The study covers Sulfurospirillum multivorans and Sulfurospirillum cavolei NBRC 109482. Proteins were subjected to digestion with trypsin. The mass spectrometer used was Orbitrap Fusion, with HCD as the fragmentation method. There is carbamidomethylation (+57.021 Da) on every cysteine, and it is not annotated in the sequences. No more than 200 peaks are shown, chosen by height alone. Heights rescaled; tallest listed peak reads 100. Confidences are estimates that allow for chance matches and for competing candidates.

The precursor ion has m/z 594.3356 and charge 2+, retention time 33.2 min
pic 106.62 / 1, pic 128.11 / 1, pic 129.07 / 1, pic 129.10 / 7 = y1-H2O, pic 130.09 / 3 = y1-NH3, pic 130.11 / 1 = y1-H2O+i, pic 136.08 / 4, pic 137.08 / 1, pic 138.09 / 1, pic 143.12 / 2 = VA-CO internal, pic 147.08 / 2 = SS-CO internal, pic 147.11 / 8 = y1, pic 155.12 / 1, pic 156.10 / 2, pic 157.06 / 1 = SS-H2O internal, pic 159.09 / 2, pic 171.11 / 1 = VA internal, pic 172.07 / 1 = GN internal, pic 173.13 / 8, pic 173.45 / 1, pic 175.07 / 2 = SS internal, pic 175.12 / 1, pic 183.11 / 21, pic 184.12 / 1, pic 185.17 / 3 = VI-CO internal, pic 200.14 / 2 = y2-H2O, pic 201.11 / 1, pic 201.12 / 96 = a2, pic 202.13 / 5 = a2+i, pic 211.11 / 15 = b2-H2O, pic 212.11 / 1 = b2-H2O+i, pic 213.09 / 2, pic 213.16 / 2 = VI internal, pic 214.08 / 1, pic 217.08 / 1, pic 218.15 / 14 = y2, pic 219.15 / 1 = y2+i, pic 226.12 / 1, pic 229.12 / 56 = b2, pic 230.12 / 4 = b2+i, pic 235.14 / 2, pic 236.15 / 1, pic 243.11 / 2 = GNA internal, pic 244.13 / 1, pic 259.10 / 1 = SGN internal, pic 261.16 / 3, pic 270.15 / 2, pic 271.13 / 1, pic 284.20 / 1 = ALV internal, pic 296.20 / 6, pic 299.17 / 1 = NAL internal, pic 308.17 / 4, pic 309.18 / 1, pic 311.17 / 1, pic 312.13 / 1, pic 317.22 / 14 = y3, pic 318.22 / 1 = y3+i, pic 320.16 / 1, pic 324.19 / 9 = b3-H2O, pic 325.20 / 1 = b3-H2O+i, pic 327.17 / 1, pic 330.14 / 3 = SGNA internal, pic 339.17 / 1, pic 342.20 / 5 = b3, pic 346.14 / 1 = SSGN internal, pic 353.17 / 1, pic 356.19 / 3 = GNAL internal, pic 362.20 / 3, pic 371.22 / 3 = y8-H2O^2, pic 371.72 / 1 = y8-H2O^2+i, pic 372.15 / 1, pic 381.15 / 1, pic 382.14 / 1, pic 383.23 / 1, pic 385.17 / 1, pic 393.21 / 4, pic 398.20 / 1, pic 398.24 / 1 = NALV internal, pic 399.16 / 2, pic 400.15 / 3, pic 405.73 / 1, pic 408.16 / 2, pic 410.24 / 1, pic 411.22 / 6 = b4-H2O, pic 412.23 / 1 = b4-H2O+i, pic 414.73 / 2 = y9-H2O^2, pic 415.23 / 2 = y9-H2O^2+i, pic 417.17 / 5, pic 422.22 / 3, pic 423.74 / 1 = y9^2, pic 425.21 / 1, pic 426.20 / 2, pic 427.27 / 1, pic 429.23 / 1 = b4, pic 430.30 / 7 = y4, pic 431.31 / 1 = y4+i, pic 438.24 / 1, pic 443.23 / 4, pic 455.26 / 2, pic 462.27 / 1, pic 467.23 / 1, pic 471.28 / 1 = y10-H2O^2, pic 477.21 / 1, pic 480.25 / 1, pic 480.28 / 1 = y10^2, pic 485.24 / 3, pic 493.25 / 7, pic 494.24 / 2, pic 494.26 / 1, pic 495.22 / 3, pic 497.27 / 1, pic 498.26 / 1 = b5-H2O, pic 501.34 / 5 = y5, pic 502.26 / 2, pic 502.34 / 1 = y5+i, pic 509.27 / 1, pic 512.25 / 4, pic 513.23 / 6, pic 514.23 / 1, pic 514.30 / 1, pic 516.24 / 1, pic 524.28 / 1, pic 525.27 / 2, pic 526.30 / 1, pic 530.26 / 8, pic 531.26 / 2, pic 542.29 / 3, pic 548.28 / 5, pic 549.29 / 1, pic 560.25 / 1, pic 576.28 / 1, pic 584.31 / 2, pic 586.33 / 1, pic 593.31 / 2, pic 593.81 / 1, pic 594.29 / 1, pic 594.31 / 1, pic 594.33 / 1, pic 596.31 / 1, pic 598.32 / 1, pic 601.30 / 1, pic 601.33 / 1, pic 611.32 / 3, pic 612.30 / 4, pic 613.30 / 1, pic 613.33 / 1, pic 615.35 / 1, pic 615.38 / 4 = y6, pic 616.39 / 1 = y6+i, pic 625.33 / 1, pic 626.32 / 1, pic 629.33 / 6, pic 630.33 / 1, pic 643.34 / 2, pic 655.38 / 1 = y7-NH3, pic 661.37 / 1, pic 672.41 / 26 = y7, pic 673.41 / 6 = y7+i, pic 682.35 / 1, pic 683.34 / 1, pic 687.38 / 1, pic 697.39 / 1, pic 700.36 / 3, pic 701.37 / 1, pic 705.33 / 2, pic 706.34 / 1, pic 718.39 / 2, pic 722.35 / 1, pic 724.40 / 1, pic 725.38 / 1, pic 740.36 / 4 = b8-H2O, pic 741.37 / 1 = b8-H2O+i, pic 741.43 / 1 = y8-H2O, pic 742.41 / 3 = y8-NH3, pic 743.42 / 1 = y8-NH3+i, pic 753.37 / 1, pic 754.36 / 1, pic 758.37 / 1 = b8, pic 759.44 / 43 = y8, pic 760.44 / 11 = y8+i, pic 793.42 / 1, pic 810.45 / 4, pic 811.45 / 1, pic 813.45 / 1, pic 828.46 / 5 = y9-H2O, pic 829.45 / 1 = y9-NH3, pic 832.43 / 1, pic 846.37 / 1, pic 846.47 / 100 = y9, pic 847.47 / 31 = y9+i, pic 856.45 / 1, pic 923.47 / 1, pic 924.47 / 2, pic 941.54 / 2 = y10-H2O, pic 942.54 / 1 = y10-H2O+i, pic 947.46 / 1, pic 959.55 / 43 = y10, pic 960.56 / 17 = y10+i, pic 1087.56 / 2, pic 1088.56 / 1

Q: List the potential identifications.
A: EVISSGNALVAK
Estimated confidence: 99%

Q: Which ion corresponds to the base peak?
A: m/z 846.47 is labelled y9, which refers to the last 9 residues (SSGNALVAK), charge 1+.

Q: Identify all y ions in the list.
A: y1, y2, y3, y4, y5, y6, y7, y8, y9 and y10.

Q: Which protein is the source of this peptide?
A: 2-oxoglutarate synthase subunit alpha (CFH80_04515, A0A2D3W9C8, Sulfurospirillum cavolei), residues 4 to 15; the same sequence is also encoded elsewhere (other genes: 1).